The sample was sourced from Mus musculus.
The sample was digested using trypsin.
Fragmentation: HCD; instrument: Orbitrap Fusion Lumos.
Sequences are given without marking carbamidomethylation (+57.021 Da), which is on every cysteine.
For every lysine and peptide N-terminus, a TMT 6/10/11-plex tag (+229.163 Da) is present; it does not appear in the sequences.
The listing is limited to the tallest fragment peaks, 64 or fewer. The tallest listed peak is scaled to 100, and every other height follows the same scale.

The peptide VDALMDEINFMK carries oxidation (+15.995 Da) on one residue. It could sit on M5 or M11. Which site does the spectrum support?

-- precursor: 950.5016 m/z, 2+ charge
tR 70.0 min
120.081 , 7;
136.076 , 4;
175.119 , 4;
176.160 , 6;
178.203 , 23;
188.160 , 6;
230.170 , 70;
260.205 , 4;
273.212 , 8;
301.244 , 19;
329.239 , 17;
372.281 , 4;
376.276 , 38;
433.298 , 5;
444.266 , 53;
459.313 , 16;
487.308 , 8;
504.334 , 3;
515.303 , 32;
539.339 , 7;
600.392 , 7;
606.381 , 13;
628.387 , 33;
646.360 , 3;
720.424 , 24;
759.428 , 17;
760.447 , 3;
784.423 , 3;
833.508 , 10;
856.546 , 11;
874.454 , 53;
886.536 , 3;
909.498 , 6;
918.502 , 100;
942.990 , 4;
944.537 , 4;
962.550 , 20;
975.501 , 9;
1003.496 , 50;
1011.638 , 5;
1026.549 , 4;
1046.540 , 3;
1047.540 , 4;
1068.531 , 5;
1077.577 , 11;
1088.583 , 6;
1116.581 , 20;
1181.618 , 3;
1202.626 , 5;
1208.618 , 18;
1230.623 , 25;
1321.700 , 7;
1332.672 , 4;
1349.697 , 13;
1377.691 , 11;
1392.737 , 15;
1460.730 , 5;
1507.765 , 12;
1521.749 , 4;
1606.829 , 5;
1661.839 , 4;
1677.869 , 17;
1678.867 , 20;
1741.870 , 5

The modification is assigned to M11: VDALMDEINFM[Oxidation]K. What is seen for b6+ at 874.454, b7+ at 1003.496 and b9+ at 1230.623 fits M11 and does not fit M5.

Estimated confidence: 99%
Ions assigned: 376.276 -> y1+; 784.423 -> y4+; 1026.549 -> y6+; 329.239 -> b1+; 444.266 -> b2+; 515.303 -> b3+; 628.387 -> b4+; 759.428 -> b5+; 874.454 -> b6+; 1003.496 -> b7+; 1116.581 -> b8+; 1230.623 -> b9+; 1377.691 -> b10+; 459.313 -> y2-CH4SO+; 606.381 -> y3-CH4SO+; 720.424 -> y4-CH4SO+; 833.508 -> y5-CH4SO+; 962.550 -> y6-CH4SO+; 1077.577 -> y7-CH4SO+; 1208.618 -> y8-CH4SO+; 1321.700 -> y9-CH4SO+; 1392.737 -> y10-CH4SO+; 1507.765 -> y11-CH4SO+; 1460.730 -> b11-CH4SO+; 301.244 -> a1+; 487.308 -> a3+; 600.392 -> a4+; 975.501 -> a7+; 1088.583 -> a8+; 1202.626 -> a9+; 1349.697 -> a10+; 918.502 -> p-CH4SO++; 120.081 -> F immonium; 230.170 -> cleaved tag